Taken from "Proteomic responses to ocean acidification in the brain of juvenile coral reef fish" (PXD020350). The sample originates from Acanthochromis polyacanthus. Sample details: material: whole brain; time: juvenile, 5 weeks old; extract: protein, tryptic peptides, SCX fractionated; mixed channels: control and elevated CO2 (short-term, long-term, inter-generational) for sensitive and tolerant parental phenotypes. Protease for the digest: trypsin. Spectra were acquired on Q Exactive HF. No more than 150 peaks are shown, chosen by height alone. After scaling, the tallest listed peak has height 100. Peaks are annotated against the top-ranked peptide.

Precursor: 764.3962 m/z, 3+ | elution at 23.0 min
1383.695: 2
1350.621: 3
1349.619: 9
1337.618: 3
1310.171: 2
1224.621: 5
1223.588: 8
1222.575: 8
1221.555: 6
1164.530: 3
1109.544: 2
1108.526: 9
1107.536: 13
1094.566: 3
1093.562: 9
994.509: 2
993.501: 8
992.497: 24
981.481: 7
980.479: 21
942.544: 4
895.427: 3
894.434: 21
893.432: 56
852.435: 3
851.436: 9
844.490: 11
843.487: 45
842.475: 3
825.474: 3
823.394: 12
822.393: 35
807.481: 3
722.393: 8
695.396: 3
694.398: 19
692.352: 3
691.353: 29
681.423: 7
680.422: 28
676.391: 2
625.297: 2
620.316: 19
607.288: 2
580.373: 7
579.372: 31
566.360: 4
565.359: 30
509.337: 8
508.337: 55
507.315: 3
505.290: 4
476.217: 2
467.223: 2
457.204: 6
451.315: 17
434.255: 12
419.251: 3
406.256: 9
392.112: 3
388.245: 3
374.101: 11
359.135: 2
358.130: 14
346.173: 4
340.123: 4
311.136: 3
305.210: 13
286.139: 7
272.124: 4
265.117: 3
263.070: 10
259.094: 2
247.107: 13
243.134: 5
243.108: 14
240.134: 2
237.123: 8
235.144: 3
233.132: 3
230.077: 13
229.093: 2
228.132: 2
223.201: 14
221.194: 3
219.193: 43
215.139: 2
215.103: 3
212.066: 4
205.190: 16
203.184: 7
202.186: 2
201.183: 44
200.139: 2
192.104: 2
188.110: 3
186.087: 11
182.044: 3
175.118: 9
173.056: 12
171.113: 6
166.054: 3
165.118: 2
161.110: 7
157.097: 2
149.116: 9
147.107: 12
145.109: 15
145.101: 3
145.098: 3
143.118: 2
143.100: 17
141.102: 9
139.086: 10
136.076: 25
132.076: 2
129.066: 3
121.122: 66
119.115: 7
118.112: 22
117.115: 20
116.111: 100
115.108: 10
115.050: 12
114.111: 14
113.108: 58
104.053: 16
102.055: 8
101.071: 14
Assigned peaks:
y1 +K(+304.21)	451.32
y2 +G	508.34
y3 +A	579.37
y4 +T	680.42
y5 +Y	843.49
y6 +V	942.54
b1 +(+304.21)-E	434.26
b2 +A	505.29
b3 +D	620.32
b4 +A	691.35
b5 +M	822.39
b6 +A	893.43
b7 +V	992.50
b8 +D	1107.54
b9 +G	1164.53
b10 +G	1221.56
b11 +Q	1349.62
y5-18	825.47
a1	406.26
internal-GG	115.05
internal-AG	129.07
internal-AV-28	143.12
internal-AV	171.11
internal-DG	173.06
internal-GQ	186.09
internal-QV-28	200.14
internal-VD	215.10
internal-QV	228.13
internal-DGG	230.08
internal-YT-28	237.12
internal-GGQ	243.11
internal-YT-18	247.11
internal-YT	265.12
internal-VDG	272.12
internal-AVD	286.14
imm Q	101.07
imm E	102.06
imm M	104.05
imm Y	136.08
tag ion	305.21
reporter ion	113.11
reporter ion	114.11
reporter ion	115.11
reporter ion	116.11
reporter ion	117.12
reporter ion	118.11
reporter ion	119.12
reporter ion	121.12
y2 13C	509.34
y3 13C	580.37
y4 13C	681.42
b4 13C	692.35
b5 13C	823.39
y5 13C	844.49
b6 13C	894.43
b7 13C	993.50
b7 13C2	994.51
b11 13C	1350.62
Leading candidate: (+304.21)-EADAMAVDGGQVYTAGK(+304.21) - 0.99
PTMs: an iTRAQ 8-plex tag on the N-terminus and an iTRAQ 8-plex tag on K17
Chemical formula: C84[13C]14H159N25[15N]2O33S
Calculated monoisotopic mass: 2290.1725 Da
Error: -2.5 ppm
Cleavages seen: 16 of 16
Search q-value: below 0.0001
Neutral mass: 2290.167 Da
Residues whose order the peaks leave open: none